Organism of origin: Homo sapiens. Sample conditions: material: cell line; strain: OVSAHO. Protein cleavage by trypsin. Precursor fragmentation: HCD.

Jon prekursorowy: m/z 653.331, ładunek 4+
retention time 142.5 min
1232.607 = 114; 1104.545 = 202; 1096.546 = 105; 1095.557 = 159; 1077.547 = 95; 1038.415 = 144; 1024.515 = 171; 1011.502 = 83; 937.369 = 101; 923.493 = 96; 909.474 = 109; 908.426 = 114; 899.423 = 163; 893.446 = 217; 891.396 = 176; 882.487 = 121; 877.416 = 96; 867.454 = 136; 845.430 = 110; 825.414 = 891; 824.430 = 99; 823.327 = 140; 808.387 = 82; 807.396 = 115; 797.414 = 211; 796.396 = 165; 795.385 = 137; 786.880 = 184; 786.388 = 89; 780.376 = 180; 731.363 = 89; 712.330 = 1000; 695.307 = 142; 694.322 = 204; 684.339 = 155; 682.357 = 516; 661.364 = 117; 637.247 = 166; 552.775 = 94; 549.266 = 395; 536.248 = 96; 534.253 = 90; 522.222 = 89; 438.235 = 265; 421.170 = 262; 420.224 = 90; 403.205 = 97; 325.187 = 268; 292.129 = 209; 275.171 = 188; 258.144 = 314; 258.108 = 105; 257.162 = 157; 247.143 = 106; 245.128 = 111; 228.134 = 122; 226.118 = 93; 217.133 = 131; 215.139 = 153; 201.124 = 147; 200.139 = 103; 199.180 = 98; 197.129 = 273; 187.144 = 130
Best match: KYQEYIPVQTGAHADLNPFYQK
Est. probability: 99%
Next best: none
Modified residues: none
Calculated monoisotopic mass: 2609.2914 Da
Share of listed intensity explained: 71%
Bond coverage: 14 of 21
Source protein: ATP-dependent RNA helicase DHX29 (DHX29, Q7Z478)
Precursor neutral mass: 2609.295 Da
Residues whose order the peaks leave open: K1-Q3, P7-V8, T10-A12, P18-F19, Q21-K22
Peaks accounted for:
197.129	int. PV
200.139	int. VQ-28
217.133	int. PF-28
228.134	int. VQ
245.128	int. PF
257.162	y2-18
258.108	int. QE
258.144	y2-17
275.171	y2
292.129	int. YQ
325.187	int. PVQ
420.224	b3
421.170	int. YQE
438.235	y3
534.253	int. QEYI
536.248	int. PFYQ
549.266	b4
682.357	y5
684.339	a5
694.322	b5-18
695.307	b5-17
712.330	b5
731.363	y13^2
786.388	y14-18^2
786.880	y14-17^2
795.385	y14^2
796.396	y6
797.414	a6
807.396	b6-18
808.387	b6-17
825.414	b6
893.446	y16^2
909.474	y7
1024.515	y8
1077.547	y9-18
1095.557	y9
1232.607	y10